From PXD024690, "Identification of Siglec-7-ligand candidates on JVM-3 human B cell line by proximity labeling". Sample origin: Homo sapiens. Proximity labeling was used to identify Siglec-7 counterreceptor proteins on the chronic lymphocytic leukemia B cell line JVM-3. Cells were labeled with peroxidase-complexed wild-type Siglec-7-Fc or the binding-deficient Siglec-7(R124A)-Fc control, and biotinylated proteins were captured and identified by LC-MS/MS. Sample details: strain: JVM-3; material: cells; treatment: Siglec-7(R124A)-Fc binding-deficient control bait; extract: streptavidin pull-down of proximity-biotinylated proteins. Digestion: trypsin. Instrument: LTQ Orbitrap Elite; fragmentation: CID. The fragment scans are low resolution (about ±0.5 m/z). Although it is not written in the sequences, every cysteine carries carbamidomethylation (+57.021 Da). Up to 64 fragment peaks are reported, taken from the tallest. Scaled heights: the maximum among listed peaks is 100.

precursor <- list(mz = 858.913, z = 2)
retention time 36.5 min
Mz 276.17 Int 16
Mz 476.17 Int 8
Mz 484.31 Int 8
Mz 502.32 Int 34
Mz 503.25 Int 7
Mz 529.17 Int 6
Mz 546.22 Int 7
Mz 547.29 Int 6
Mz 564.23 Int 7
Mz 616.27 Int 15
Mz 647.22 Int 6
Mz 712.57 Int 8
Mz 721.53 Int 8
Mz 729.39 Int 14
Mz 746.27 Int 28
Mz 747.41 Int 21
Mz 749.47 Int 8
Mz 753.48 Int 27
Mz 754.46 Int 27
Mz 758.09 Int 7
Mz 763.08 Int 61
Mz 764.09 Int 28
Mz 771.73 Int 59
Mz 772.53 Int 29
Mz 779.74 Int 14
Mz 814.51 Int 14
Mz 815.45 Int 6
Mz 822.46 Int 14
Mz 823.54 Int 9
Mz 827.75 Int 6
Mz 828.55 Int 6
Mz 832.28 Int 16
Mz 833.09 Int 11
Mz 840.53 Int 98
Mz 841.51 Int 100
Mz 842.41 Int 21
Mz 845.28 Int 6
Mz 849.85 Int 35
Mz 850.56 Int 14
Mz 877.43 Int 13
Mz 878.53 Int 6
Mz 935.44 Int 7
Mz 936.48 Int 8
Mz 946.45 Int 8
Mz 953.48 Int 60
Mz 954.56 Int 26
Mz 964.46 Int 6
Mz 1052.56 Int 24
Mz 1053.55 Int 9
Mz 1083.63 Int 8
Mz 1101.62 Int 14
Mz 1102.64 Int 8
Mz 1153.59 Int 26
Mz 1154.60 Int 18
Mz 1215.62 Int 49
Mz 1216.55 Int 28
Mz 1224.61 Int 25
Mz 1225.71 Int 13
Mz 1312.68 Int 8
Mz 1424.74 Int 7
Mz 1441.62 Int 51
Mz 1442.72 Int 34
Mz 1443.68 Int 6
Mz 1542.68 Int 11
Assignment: ASGNYATVISHNPET[+27.9949]K (prob. 90%)
Mods: formylation on T15
Calculated monoisotopic mass: 1715.8115 Da
Order taken from the database: A1-Y5, T15-K16
Labelled peaks: 840.53 -> y7+ | 953.48 -> y8+ | 1441.62 -> b14+ | 1215.62 -> b12+ | 849.85 -> precursor-H2O++ | 1442.72 -> b14+ isotope | 502.32 -> y4+ | 746.27 -> b8-H2O+ | 1216.55 -> b12+ isotope | 753.48 -> y6+ | 1153.59 -> y10+ | 954.56 -> y8+ isotope | 1224.61 -> y11+ | 1052.56 -> y9+ | 1154.60 -> y10+ isotope | 276.17 -> y2+ | 616.27 -> y5+ | 822.46 -> y7-H2O+ | 814.51 -> y15-H2O++ | 1101.62 -> b11+ | 877.43 -> b9+ | 1225.71 -> y11+ isotope | 1542.68 -> a15+ | 1053.55 -> y9+ isotope | 484.31 -> y4-H2O+ | 1083.63 -> b11-H2O+ | 946.45 -> b10-H2O+ | 721.53 -> b14++ | 1102.64 -> b11+ isotope | 1312.68 -> b13+ | 476.17 -> b5-NH3+ | 935.44 -> y8-H2O+ | 564.23 -> b6+ | 546.22 -> b6-H2O+ | 1424.74 -> b14-NH3+ | 503.25 -> y4+ isotope | 878.53 -> b9+ isotope | 964.46 -> b10+ | 647.22 -> b7-H2O+